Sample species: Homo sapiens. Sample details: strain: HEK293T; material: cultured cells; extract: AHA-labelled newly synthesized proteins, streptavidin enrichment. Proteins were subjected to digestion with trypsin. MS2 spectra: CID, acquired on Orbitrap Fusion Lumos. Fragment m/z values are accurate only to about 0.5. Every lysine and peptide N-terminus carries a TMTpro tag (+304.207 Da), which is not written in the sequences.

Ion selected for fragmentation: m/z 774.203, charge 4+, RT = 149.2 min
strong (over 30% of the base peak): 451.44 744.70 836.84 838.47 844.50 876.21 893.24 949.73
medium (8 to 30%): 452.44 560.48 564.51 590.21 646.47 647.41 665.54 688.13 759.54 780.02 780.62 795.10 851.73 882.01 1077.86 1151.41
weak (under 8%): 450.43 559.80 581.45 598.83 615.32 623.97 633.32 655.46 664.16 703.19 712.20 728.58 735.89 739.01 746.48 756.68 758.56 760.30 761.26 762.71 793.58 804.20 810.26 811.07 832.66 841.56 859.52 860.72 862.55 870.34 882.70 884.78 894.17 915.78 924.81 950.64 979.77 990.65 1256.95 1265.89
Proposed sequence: AALSSQQQQQLALLLQQFQTLK (99%)
Elemental formula: C126[13C]14H235N33[15N]4O40
Theoretical neutral mass: 3092.7843 Da
Intensity explained: 51%
Bond coverage: 16 of 21
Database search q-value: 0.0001
Organism: Homo sapiens
Order not shown by the fragments: A1-L3, S5-Q6
Fragment annotation:
451.44	y(1)
564.51	y(2)
665.54	y(3)
793.58	y(4)
655.46	y(8)^2
804.20	y(11)^2
924.81	y(13)^2
560.48	b(3)
647.41	b(4)
862.55	b(6)
990.65	b(7)
688.13	b(10)^2
744.70	b(11)^2
780.02	b(12)^2
836.84	b(13)^2
893.24	b(14)^2
949.73	b(15)^2
1077.86	b(17)^2
1151.41	b(18)^2
1265.89	b(20)^2
795.10	y(11)-18^2
851.73	y(12)-18^2
452.44	y(1) M+1